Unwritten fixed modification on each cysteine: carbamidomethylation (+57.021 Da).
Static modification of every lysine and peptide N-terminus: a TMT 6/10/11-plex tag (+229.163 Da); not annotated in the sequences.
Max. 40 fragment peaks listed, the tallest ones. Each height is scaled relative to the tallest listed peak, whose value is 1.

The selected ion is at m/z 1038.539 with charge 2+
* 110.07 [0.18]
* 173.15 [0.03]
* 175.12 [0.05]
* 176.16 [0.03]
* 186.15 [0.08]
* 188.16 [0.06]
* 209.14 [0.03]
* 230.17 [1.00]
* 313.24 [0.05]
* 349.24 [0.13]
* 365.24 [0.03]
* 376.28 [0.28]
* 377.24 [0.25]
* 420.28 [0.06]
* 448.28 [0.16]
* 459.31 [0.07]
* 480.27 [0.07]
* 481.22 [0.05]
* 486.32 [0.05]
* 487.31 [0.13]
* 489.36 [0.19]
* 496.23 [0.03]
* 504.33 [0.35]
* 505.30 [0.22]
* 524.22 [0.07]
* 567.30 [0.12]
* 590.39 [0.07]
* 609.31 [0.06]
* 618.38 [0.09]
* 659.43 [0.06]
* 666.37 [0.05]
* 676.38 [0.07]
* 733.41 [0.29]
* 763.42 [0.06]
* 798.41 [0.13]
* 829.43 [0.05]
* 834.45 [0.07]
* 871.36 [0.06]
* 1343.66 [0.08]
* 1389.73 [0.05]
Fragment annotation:
  376.28 y1
  504.33 y2
  676.38 y4
  763.42 y5
  834.45 y6
  1343.66 y11
  377.24 b1
  448.28 b2
  505.30 b3
  618.38 b4
  733.41 b5
  486.32 y2-H2O
  487.31 y2-NH3
  349.24 a1
  420.28 a2
  590.39 a4
  230.17 whole tag
Hits:
#1 FAGIDGTSTYASGDQK | very strong
Modified residues: only the fixed ones
Chemical formula: C85[13C]8H144N20[15N]2O31
Species: Mus musculus

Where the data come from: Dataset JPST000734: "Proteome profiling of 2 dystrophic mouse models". Species of origin: Mus musculus. The sample: strain: C57BL/6 background; material: tibialis anterior muscle; health: mixed: healthy and Duchenne muscular dystrophy models; multiplexed genotypes: wild type, mdx, mdx52 (3 mice each); fraction: IEF fraction 24. The protease here was trypsin. Measured on Q Exactive (HCD).